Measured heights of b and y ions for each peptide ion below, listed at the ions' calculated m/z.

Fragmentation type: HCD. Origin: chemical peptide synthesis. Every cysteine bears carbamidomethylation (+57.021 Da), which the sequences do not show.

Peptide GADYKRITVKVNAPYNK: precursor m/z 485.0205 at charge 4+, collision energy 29
[129.066, 2472] [b2]
[131.081, 44] [y2++]
[147.113, 2123] [y1]
[244.093, 1075] [b3]
[261.140, 829] [y4++]
[261.156, 562] [y2]
[296.658, 258] [y5++]
[346.180, 396] [b6++]
[353.680, 61] [y6++]
[402.722, 125] [b7++]
[403.214, 218] [y7++]
[411.243, 315] [b11+++]
[449.258, 393] [b12+++]
[467.261, 2014] [y8++]
[468.277, 595] [y12+++]
[472.937, 818] [b13+++]
[505.288, 1962] [b14+++]
[510.975, 1497] [y13+++]
[516.795, 411] [y9++]
[521.272, 4106] [y4]
[559.642, 800] [b15+++]
[565.330, 3792] [y14+++]
[566.827, 1454] [b10++]
[567.319, 873] [y10++]
[592.309, 1379] [y5]
[597.656, 980] [b16+++]
[603.672, 10000] [y15+++]
[616.362, 914] [b11++]
[623.861, 198] [y11++]
[627.351, 567] [y16+++]
[673.383, 306] [b12++]
[706.352, 873] [y6]
[708.902, 970] [b13++]
[757.428, 90] [b14++]
[765.959, 139] [y13++]
[805.420, 426] [y7]
[838.960, 324] [b15++]
[1004.552, 202] [b9]

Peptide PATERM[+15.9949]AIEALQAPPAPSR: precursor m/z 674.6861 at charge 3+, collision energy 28
[169.097, 389] [b2]
[175.119, 164] [y1]
[264.150, 166] [y5++]
[312.677, 4509] [y6++]
[348.195, 158] [y7++]
[359.204, 477] [y3]
[387.184, 420] [b7++]
[412.225, 84] [y8++]
[430.241, 365] [y4]
[443.726, 651] [b8++]
[508.247, 1810] [b9++]
[527.294, 1862] [y5]
[543.766, 5415] [b10++]
[600.308, 1652] [b11++]
[624.346, 10000] [y6]
[625.349, 2671] [y12++]
[664.337, 2715] [b12++]
[695.383, 3369] [y7]
[699.856, 1633] [b13++]
[773.361, 448] [b7]
[823.442, 2141] [y8]
[886.445, 582] [b8]
[927.481, 203] [y17++]
[936.526, 340] [y9]
[962.999, 82] [y18++]
[1007.563, 229] [y10]
[1015.488, 722] [b9]
[1086.525, 1128] [b10]
[1136.606, 242] [y11]
[1199.609, 914] [b11]
[1327.667, 261] [b12]
[1398.705, 1041] [b13]

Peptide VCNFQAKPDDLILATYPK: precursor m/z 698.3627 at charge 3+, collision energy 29
[147.113, 2152] [y1]
[244.166, 10000] [y2]
[260.106, 6484] [b2]
[346.703, 384] [y6++]
[374.149, 1549] [b3]
[407.229, 2134] [y3]
[508.277, 1725] [y4]
[521.218, 1134] [b4]
[579.314, 4456] [y5]
[588.261, 934] [b10++]
[623.340, 2008] [y11++]
[644.803, 744] [b11++]
[687.387, 2310] [y12++]
[692.398, 8428] [y6]
[701.345, 472] [b12++]
[722.906, 1543] [y13++]
[786.935, 1265] [y14++]
[805.482, 2800] [y7]
[848.408, 524] [b7]
[860.469, 3071] [y15++]
[917.491, 7466] [y16++]
[997.506, 4482] [y17++]
[1033.593, 1222] [y9]
[1175.515, 515] [b10]
[1245.672, 6011] [y11]
[1288.599, 1168] [b11]
[1373.767, 591] [y12]
[1444.805, 574] [y13]

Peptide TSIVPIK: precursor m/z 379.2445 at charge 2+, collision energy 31
[147.113, 1973] [y1]
[189.087, 1730] [b2]
[260.197, 646] [y2]
[302.171, 313] [b3]
[357.250, 10000] [y3]
[401.239, 163] [b4]
[456.318, 2898] [y4]
[498.292, 106] [b5]
[569.402, 1705] [y5]
[656.434, 1816] [y6]

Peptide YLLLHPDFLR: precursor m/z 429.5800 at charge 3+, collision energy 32
[175.119, 768] [y1]
[277.155, 652] [b2]
[288.203, 118] [y2]
[324.179, 813] [y5++]
[390.239, 117] [b3]
[392.709, 3477] [y6++]
[435.271, 2020] [y3]
[449.251, 324] [y7++]
[505.793, 665] [y8++]
[550.298, 895] [y4]
[562.335, 605] [y9++]
[647.351, 10000] [y5]
[784.410, 1521] [y6]
[897.494, 576] [y7]

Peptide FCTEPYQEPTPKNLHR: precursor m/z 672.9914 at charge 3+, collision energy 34
[175.119, 2754] [y1]
[308.106, 2391] [b2]
[312.178, 681] [y2]
[382.730, 811] [y6++]
[409.154, 426] [b3]
[481.780, 385] [y8++]
[539.305, 656] [y4]
[610.331, 952] [y10++]
[691.862, 916] [y11++]
[740.389, 6572] [y12++]
[764.453, 3013] [y6]
[804.910, 273] [y13++]
[855.434, 571] [y14++]
[865.500, 385] [y7]
[935.449, 398] [y15++]
[962.553, 10000] [y8]
[1091.596, 2834] [y9]
[1219.654, 838] [y10]
[1382.718, 382] [y11]
[1479.770, 722] [y12]